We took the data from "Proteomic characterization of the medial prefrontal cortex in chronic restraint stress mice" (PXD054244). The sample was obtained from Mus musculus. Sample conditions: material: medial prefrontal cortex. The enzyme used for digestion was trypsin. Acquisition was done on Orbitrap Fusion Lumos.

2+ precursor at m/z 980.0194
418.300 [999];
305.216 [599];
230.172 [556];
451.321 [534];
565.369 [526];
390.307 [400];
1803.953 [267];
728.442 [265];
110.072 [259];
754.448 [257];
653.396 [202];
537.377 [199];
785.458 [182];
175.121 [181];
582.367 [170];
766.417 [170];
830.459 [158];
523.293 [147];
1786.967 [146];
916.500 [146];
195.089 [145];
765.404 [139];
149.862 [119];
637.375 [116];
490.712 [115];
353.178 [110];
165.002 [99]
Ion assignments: y1 +K[+304.2071] (451.321); y2 +M (582.367); y3 +A (653.396); y4 +T (754.448); b1 +[+304.2071]-L (418.300); b2 +F (565.369); b3 +Y (728.442); b4 +G (785.458); b5 +M (916.500); a1 (390.307); a2 (537.377); whole tag (305.216)
Call: [+304.2071]-LFYGMSSDTAMK[+304.2071]
Reliability: very high, 99%
PTMs: a TMTpro tag on the N-terminus and a TMTpro tag on K12; Molecular formula: C75[13C]14H141N15[15N]4O25S2; Calculated mass: 1958.0139 Da; Intensity explained: 62%; Protein: GMP reductase 1 (Gmpr, Q9DCZ1); Neutral mass: 1958.024 Da; Residues whose order the peaks leave open: S6-D8